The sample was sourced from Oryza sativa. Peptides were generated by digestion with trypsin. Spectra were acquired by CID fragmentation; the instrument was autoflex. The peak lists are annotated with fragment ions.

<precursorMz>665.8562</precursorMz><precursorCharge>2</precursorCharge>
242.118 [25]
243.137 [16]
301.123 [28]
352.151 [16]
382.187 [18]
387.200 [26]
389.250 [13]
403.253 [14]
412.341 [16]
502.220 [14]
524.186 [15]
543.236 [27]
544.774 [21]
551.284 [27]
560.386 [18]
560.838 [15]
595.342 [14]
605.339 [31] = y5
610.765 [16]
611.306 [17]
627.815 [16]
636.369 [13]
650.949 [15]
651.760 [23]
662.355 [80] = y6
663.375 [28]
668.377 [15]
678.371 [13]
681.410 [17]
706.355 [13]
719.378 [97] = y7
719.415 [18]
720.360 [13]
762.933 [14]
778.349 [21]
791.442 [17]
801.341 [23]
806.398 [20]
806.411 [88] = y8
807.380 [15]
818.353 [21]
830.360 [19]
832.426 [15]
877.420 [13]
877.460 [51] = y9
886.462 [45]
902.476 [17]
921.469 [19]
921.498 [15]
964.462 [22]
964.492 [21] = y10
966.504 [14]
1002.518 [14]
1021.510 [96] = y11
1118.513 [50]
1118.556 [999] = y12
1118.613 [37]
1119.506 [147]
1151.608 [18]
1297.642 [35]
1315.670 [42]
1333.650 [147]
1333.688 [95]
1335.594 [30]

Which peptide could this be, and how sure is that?
VIPGSASGGPGYIR
Estimated probability: 0.99

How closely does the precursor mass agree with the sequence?
The m/z should be 665.8593 in theory, so the error is -4.7 ppm.

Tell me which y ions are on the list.
y5, y6, y7, y8, y9, y10, y11 and y12.

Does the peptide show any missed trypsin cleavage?
It has none.

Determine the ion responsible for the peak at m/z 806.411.
The annotation at m/z 806.411 is y8, which stands for the last 8 residues (SGGPGYIR), charge 1+.